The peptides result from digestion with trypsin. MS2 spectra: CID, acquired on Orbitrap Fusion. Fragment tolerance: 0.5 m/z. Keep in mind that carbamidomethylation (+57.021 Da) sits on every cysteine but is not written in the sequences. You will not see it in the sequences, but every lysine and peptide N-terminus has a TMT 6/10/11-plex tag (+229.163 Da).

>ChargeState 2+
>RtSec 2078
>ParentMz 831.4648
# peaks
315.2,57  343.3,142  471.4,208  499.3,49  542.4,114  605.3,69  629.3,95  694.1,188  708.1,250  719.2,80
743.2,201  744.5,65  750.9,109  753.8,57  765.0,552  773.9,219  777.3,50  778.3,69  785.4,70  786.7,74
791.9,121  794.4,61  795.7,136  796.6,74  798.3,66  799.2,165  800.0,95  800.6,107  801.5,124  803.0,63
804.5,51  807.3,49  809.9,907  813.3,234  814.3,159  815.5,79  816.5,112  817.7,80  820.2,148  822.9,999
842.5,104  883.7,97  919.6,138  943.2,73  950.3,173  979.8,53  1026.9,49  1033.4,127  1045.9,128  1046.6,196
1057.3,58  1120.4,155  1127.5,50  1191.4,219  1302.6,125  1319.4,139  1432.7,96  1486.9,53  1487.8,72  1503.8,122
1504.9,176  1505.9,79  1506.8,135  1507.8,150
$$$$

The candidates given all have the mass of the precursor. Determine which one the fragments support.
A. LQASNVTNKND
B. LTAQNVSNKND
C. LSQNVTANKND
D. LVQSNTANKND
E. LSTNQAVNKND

Option A. Ion types: b and y; matched: 18 for A, 8 for B, 8 for C, 8 for D and 9 for E.

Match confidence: almost certain
Assigned peaks:
315.2: a1
343.3: b1
471.4: b2
542.4: b3
605.3: y3
629.3: b4
719.2: y4
743.2: b5
765.0: b10 2+
820.2: y5
842.5: b6
919.6: y6
943.2: b7
1033.4: y7
1057.3: b8
1120.4: y8
1191.4: y9
1319.4: y10